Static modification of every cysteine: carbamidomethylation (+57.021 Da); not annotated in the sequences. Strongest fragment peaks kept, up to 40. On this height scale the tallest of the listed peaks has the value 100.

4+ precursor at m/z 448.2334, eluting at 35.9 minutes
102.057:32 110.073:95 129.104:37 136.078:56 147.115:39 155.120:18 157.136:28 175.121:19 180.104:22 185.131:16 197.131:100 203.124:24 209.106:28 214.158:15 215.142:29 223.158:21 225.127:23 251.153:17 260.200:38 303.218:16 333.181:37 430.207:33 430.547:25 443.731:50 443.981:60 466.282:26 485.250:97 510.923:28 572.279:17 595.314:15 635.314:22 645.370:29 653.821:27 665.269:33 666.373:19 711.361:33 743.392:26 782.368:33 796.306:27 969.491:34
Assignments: [(175.121, "y1+"), (303.218, "y2+"), (466.282, "y3+"), (743.392, "y6+"), (969.491, "y8+"), (485.250, "y8++"), (653.821, "y11++"), (225.127, "b2-NH3+"), (595.314, "b5-H2O+"), (572.279, "b11-H2O++"), (214.158, "a2+"), (443.731, "p-H2O++++"), (443.981, "p-NH3++++"), (102.057, "imm E"), (110.073, "imm H"), (136.078, "imm Y")]
Suggested sequence: QLELEAHPEGGYYKR (confidence 90%)
Molecular formula: C80H120N22O25; Calculated mass: 1788.8795 Da; Precursor mass error: +13.9 ppm; Matched intensity: 45%; Species: Carnobacterium maltaromaticum

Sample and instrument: The sample: material: bacterial cells; medium: meat simulation medium; time: exponential growth phase. Proteins were digested with trypsin. These are HCD spectra acquired on Q Exactive HF-X.